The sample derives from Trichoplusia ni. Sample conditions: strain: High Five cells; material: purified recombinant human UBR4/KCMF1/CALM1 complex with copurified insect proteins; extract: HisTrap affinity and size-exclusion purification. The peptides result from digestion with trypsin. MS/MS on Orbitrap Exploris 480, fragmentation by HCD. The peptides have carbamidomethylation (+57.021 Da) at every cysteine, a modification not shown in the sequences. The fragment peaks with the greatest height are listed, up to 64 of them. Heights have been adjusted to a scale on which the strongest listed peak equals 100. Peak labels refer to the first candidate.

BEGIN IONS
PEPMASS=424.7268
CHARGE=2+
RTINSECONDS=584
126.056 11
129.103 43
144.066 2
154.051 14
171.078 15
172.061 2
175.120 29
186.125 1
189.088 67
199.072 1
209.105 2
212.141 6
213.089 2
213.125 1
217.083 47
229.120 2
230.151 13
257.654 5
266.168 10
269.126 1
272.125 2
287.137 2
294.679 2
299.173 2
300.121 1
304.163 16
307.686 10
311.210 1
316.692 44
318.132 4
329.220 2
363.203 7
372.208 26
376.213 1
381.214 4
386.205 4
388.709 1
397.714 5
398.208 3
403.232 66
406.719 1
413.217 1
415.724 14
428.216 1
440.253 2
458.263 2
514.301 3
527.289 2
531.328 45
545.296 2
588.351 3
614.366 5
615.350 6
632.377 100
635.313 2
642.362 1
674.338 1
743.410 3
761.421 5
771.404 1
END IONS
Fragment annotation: y1 (175.120), y2 (304.163), y3 (403.232), y4 (531.328), y4^2 (266.168), y5 (632.377), y5^2 (316.692), y6 (761.421), y6^2 (381.214), b2 (217.083), b3 (318.132), b5 (545.296), b6 (674.338), y2-NH3 (287.137), y3-NH3 (386.205), y4-NH3 (514.301), y4-NH3^2 (257.654), y5-H2O (614.366), y5-NH3 (615.350), y5-H2O^2 (307.686), y6-H2O (743.410), y6-H2O^2 (372.208), b2-H2O (199.072), b3-H2O (300.121), b4-H2O (428.216), b5-H2O (527.289), a2 (189.088), p-H2O^2 (415.724), TK-H2O internal (212.141), VE internal (229.120), TK internal (230.151), TKV-H2O internal (311.210), TKV internal (329.220), ETKV internal (458.263)
Call: SETKVER
How sure: 0.99
Theoretical neutral mass: 847.4399 Da; Precursor error: -1.1 ppm; Cleavages seen: 6 of 6; Source protein: Uncharacterized protein LOC113496134 (LOC113496134, A0A7E5VRY9); Residues: 794-800; Residues the ladder does not order: none